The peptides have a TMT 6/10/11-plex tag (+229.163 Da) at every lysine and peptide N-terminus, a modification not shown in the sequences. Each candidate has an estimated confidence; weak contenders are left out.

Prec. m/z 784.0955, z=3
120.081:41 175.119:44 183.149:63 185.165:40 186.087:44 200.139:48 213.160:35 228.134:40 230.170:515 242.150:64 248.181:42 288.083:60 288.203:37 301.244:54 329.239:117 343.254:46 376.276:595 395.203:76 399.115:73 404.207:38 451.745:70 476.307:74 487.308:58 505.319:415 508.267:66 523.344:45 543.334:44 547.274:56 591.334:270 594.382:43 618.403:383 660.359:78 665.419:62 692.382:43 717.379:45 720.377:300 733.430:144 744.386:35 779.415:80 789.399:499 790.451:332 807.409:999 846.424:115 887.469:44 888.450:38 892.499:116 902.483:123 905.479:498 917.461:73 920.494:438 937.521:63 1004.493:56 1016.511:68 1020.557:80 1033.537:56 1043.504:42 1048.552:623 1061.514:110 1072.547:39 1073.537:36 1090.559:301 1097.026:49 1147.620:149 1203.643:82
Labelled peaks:
120.081,immonium F
185.165,internal VL-CO
186.087,internal GQ
200.139,internal QV-CO
213.160,internal VL
228.134,internal QV
230.170,whole tag
242.150,internal IQ
288.083,internal DGD
301.244,a1
329.239,b1
376.276,y1
476.307,b2
487.308,y2-H2O
505.319,y2
508.267,y7-H2O²⁺
591.334,b3
618.403,y3
692.382,a4
720.377,b4
733.430,y4
779.415,a5
789.399,b5-H2O
790.451,y5
807.409,b5
887.469,y6-H2O
888.450,y6-NH3
892.499,a6
902.483,b6-H2O
905.479,y6
920.494,b6
1016.511,y7-NH3
1020.557,a7
1033.537,y7
1048.552,b7
1072.547,y8-H2O
1073.537,y8-NH3
1090.559,y8
1147.620,b8
1203.643,y9
Putative peptide: VFDESIQVLGQDGDLEK
P(correct): 90%
Not ruled out: nothing close
Modifications: only the fixed ones | Molecular formula: C98[13C]8H170N22[15N]2O35 | Calculated monoisotopic mass: 2349.2470 Da | Share of listed intensity explained: 85% | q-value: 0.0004 | Species: Drosophila melanogaster | Neutral mass: 2349.265 Da

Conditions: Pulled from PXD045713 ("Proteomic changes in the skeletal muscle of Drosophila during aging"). Source species: Drosophila melanogaster. Sample details: run type: fraction series; strain: w1118; material: thorax (skeletal muscle), male; mixed conditions: age 1 week and 8 weeks; fraction: 11. Protease for the digest: trypsin. Run on Orbitrap Fusion, fragmented with HCD.